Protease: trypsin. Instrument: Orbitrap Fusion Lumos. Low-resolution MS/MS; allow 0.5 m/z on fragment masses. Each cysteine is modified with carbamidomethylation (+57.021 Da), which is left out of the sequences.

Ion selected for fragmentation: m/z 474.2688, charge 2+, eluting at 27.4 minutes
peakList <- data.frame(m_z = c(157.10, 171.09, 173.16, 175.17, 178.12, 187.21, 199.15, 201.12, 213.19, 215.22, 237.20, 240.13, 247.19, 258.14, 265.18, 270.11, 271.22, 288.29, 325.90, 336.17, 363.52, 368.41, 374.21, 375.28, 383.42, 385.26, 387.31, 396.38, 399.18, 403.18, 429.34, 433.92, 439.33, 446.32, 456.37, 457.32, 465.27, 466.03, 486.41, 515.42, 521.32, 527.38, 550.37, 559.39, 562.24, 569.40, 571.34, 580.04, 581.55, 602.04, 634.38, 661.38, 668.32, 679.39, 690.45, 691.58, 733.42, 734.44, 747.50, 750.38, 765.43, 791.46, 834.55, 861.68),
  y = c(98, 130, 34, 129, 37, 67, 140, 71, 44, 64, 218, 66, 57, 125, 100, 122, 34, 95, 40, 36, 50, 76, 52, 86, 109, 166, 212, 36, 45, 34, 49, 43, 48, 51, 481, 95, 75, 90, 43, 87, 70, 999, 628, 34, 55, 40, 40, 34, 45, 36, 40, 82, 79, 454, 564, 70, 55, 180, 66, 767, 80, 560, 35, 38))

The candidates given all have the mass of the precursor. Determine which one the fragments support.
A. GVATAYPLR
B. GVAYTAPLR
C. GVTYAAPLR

Candidate C, GVTYAAPLR.

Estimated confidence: 99%
Peak identities: 175.17 (y1), 288.29 (y2), 385.26 (y3), 456.37 (y4), 527.38 (y5), 690.45 (y6), 791.46 (y7), 157.10 (b2), 258.14 (b3), 439.33 (y4-NH3), 240.13 (b3-H2O), 403.18 (b4-H2O), 457.32 (y4 13C), 691.58 (y6 13C)